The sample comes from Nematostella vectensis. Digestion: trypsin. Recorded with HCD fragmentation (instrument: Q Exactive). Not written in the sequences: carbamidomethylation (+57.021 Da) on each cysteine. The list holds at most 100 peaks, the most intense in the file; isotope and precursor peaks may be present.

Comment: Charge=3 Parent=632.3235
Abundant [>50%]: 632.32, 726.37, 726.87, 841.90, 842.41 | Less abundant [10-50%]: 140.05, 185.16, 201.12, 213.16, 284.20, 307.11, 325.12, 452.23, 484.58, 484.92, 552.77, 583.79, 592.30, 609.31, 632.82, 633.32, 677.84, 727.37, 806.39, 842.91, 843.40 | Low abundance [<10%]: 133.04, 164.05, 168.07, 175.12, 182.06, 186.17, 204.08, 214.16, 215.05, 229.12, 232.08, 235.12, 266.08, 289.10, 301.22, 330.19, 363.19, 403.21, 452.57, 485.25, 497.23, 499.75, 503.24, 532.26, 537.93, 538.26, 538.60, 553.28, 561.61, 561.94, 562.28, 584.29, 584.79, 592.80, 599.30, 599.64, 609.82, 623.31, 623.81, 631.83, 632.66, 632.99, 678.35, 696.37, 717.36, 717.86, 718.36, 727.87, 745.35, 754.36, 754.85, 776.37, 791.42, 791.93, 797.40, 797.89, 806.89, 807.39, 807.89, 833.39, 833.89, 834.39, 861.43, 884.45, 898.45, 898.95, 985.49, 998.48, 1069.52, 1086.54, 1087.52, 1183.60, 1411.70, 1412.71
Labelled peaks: 726.37 [y13++]; 841.90 [y15++]; 632.32 [precursor+++]; 842.41 [y15++ isotope]; 726.87 [y13++ isotope]; 185.16 [a2]; 213.16 [b2]; 842.91 [y15++ 2nd isotope]; 806.39 [y14++]; 727.37 [y13++ 2nd isotope]; 552.77 [y10++]; 609.31 [y11++]; 677.84 [y12++]; 284.20 [b3]; 235.12 [internal PH]; 561.61 [y15+++]; 806.89 [y14++ isotope]; 175.12 [y1]; 717.86 [y13-NH3++]; 561.94 [y15+++ isotope]; 537.93 [y14+++]; 553.28 [y10++ isotope]; 609.82 [y11++ isotope]; 678.35 [y12++ isotope]; 898.45 [y16++]; 599.30 [y16+++]; 727.87 [y13++ 3rd isotope]; 833.39 [y15-NH3++]; 232.08 [internal AC]; 599.64 [y16+++ isotope]; 133.04 [immonium C(cam)]; 898.95 [y16++ isotope]; 538.26 [y14+++ isotope]; 807.39 [y14++ 2nd isotope]; 186.17 [a2 isotope]; 562.28 [y15+++ 2nd isotope]; 833.89 [y15-NH3++ isotope]; 717.36 [y13-H2O++]; 791.42 [b7]; 1086.54 [y10-H2O]; 204.08 [internal AC-CO]; 718.36 [y13-NH3++ isotope]; 834.39 [y15-NH3++ 2nd isotope]; 1087.52 [y10-NH3]; 214.16 [b2 isotope]; 538.60 [y14+++ 2nd isotope]; 330.19 [y5++]; 807.89 [y14++ 3rd isotope]
Suggested sequence: VIACPHLGASTEEAQRR, high
Modifications: only the fixed ones; Precursor mass error: +0.4 ppm; Matched intensity: 68%; Bonds covered: 9 of 16; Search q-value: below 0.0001; Residues whose order the peaks leave open: G8-E12, E13-R16